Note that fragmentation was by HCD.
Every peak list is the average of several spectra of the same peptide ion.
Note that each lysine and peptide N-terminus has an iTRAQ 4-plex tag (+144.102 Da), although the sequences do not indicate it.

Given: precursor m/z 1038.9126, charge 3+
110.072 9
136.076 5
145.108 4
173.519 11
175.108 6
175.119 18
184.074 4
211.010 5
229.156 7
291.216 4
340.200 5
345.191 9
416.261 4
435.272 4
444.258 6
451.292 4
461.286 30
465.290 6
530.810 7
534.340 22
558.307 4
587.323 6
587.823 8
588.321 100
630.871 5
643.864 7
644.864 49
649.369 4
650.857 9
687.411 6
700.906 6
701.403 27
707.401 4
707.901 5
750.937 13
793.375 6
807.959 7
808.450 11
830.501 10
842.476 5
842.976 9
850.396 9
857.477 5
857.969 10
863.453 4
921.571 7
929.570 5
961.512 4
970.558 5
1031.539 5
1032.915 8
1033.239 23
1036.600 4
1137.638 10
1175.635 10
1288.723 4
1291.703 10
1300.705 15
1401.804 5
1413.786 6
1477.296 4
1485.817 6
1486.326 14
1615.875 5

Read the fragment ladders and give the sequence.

The precursor m/z of 1038.9126 at charge 3+ translates to a neutral mass of 3113.716 Da.

y ions in order from the C-terminus, measured from water plus a proton (19.018):
y1 175.119: +156.101 = R
y3 435.272: +260.153 = a gap that may be F + L/I (this step gives no order)
y4 534.340: +99.068 = V
y5 649.369: +115.029 = D
y6 921.571: +272.202 = K(+144.10)
y7 1036.600: +115.029 = D
y8 1137.638: +101.038 = T
y9 1300.705: +163.067 = Y
y10 1413.786: +113.081 = L/I
MH+ exceeds the last y ion by 1700.94, corresponding to residues left unassigned

b series from the N-terminal end, starting value H+ (1.007):
b2 345.191: +344.184 = a gap that may be A + E, or C + P, after taking off the terminal +144.10 (this step gives no order)
b3 444.258: +99.067 = V
b4 558.307: +114.049 = N
b5 830.501: +272.194 = K(+144.10)
b6 929.570: +99.069 = V
b8 1175.635: +246.065 = a gap that may be D + M (this step gives no order)
b9 1288.723: +113.088 = L/I
b10 1401.804: +113.081 = L/I

Between the cleavages of b 1401.804 and y 1413.786, by the precursor mass: 300.14 = a gap that may be H + Y, or N + W (this step gives no order)

Together the steps give [344.184 Da]VNKV[246.065 Da]LL[300.14 Da]LYTDKDV[260.153 Da]R, with each open stretch written as its mass. Read L as L or I.

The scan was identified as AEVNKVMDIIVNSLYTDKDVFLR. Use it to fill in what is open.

[+144.1021]-AE accounts for the 344.184 gap (calc. 344.182).
MD accounts for the 246.065 gap (calc. 246.067).
VNS accounts for the 300.14 gap (calc. 300.143).
FL accounts for the 260.153 gap (calc. 260.152).
Its calculated mass is 3113.716 Da, and the precursor gives 3113.716.

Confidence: firm
Fragment ions: 175.119 y(1), 435.272 y(3), 534.340 y(4), 649.369 y(5), 921.571 y(6), 461.286 y(6)^2+, 1036.600 y(7), 1137.638 y(8), 1300.705 y(9), 650.857 y(9)^2+, 1413.786 y(10), 707.401 y(10)^2+, 857.477 y(13)^2+, 970.558 y(15)^2+, 345.191 b(2), 444.258 b(3), 558.307 b(4), 830.501 b(5), 929.570 b(6), 465.290 b(6)^2+, 530.810 b(7)^2+, 1175.635 b(8), 588.321 b(8)^2+, 1288.723 b(9), 644.864 b(9)^2+, 1401.804 b(10), 701.403 b(10)^2+, 750.937 b(11)^2+, 807.959 b(12)^2+, 842.476 b(13)-18^2+, 842.976 b(13)-17^2+, 416.261 a(3), 1032.915 parent-18^3+, 1033.239 parent-17^3+, 136.076 immonium Y, 145.108 intact tag, 707.901 y(10)^2+ isotope, 808.450 b(12)^2+ isotope, 857.969 y(13)^2+ isotope